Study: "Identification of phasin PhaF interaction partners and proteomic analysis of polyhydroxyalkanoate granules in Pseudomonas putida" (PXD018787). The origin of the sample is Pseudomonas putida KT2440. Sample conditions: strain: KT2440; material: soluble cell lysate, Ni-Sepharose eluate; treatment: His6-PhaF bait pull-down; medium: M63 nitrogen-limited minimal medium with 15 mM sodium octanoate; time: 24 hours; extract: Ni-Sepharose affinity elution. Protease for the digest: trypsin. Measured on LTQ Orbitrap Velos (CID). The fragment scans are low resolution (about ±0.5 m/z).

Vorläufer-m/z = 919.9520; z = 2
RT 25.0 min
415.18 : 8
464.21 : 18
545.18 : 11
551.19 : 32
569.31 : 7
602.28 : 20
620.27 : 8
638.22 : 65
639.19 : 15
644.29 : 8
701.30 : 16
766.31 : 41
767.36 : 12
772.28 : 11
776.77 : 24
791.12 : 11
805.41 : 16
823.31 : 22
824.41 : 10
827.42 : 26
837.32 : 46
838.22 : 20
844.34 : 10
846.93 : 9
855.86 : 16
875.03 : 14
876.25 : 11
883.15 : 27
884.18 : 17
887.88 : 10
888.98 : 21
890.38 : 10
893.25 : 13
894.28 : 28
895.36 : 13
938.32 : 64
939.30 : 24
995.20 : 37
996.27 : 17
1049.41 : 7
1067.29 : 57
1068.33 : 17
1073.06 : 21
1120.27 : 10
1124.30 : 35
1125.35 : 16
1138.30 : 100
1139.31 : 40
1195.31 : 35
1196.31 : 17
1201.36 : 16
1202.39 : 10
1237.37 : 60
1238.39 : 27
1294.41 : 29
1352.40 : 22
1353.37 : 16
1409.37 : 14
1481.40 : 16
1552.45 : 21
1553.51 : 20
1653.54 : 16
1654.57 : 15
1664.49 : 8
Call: [Carbamidomethyl]-KTAEDVAETAKSSTTSR
ID confidence: 75%
Other possibilities: K[Carbamidomethyl]TAEDVAETAKSSTTSR - 10%
These differ only in where the modification sits.
Measured neutral mass: 1837.889 Da
Marked peaks (best match):
y4: 464.21
y5: 551.19
y6: 638.22
y7: 766.31
y8: 837.32
y9: 938.32
y10: 1067.29
y11: 1138.30
y11^2: 569.31
y12: 1237.37
y13: 1352.40
y14: 1481.40
y15: 1552.45
y15^2: 776.77
y16: 1653.54
y16^2: 827.42
b5: 602.28
b6: 701.30
b7: 772.28
b11: 1201.36
b16: 1664.49
y10-H2O: 1049.41
b8-H2O: 883.15
y6 isotope: 639.19
y7 isotope: 767.36
y8 isotope: 838.22
y9 isotope: 939.30
y10 isotope: 1068.33
y11 isotope: 1139.31
b11 isotope: 1202.39
y12 isotope: 1238.39
y13 isotope: 1353.37
y15 isotope: 1553.51
y16 isotope: 1654.57